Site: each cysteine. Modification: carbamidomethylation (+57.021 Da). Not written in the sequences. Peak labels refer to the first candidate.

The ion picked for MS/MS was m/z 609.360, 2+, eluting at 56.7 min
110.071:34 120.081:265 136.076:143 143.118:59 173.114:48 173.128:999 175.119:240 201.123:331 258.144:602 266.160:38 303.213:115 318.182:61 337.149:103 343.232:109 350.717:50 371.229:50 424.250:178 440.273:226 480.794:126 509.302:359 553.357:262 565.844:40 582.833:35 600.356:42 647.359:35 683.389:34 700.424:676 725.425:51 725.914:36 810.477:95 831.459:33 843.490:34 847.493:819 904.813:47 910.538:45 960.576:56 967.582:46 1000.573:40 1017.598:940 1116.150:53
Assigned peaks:
173.128	a2
1017.598	y8
847.493	y6
700.424	y5
258.144	b3
509.302	y8^2
201.123	b2
120.081	Imm-F
553.357	y4
175.119	y1
440.273	y3
424.250	y6^2
480.794	y7^2
303.213	y2
343.232	a4
318.182	int. GLF
960.576	y7
350.717	y5^2
371.229	b4
600.356	parent-H2O^2
565.844	y9^2
1000.573	y8-NH3
266.160	int. HK
647.359	b6-H2O
110.071	Imm-H
Matches:
  SIGLFFLHKR (confidence 99%)
Chemical formula: C59H92N16O12
Calculated mass: 1216.7081 Da
Precursor neutral mass: 1216.705 Da
Stretches of unproven order: none

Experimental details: The sample was taken from Homo sapiens. Fragment ions were generated by HCD.